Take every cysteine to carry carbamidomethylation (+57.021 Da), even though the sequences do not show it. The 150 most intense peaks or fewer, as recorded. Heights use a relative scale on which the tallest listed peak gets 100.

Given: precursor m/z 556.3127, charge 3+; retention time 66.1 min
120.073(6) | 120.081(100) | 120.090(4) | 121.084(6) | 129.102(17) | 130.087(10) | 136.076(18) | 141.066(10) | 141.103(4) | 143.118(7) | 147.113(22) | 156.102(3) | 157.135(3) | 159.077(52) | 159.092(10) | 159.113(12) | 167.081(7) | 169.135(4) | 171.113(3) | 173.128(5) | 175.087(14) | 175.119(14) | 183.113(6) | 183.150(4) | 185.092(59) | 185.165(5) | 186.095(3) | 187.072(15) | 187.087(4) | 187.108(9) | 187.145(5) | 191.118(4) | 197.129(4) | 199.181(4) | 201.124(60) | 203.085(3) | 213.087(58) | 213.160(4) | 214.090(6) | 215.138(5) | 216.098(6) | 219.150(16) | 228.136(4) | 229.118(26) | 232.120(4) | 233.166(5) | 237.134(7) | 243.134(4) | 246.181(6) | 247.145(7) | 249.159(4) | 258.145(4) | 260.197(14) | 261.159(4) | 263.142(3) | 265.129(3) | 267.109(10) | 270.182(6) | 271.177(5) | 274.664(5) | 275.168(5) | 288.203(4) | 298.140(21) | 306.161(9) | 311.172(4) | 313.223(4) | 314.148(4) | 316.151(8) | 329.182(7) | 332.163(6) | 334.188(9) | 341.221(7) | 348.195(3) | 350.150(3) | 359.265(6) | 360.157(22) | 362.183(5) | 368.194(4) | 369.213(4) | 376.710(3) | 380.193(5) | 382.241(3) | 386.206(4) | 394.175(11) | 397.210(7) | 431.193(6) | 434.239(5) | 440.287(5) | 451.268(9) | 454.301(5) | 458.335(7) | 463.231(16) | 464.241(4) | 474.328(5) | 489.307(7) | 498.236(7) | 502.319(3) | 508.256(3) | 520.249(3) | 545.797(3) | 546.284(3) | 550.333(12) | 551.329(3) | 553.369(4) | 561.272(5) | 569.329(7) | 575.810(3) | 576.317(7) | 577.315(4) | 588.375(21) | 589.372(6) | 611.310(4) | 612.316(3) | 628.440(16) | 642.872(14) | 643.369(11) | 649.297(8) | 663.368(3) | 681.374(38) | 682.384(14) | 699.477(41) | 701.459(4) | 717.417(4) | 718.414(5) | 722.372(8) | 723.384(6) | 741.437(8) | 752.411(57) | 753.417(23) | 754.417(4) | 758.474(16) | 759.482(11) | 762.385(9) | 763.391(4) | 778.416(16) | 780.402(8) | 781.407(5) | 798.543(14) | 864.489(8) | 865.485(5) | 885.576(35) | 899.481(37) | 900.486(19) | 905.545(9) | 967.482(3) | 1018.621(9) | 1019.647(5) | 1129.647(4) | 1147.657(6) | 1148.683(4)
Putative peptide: DAPVHELFGINTILK
Estimated confidence: very high, 99%
Chemical formula: C77H123N19O22 | Monoisotopic mass: 1665.9090 Da | Mass error: +4.4 ppm | Neutral mass: 1665.916 Da | Residues the ladder does not order: D1-A2, P3-V4
Matched peaks: immonium F (120.08); immonium F iso1 (121.08); y1-H2O (129.10); y1-NH3 (130.09); y1 (147.11); a2 (159.08); b2 (187.07); y3++ (187.15); y2 (260.20); int INT-H2O (311.17); b6-H2O++ (316.15); int INT (329.18); int PVH (334.19); int HEL-H2O (362.18); int HEL (380.19); int GINT (386.21); int PVHE (463.23); y4 (474.33); b5 (520.25); int PVHEL (576.32); int PVHEL iso1 (577.32); y5 (588.38); y11++ (642.87); y11++ iso1 (643.37); b6 (649.30); y6 (701.46); int PVHELF (723.38); y7 (758.47); y7 iso1 (759.48); b7 (762.39); b7 iso1 (763.39); y8 (905.55); y9 (1018.62); y10-H2O (1129.65); y10 (1147.66)

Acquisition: Cleaved with trypsin. MS2 fragmentation method: HCD.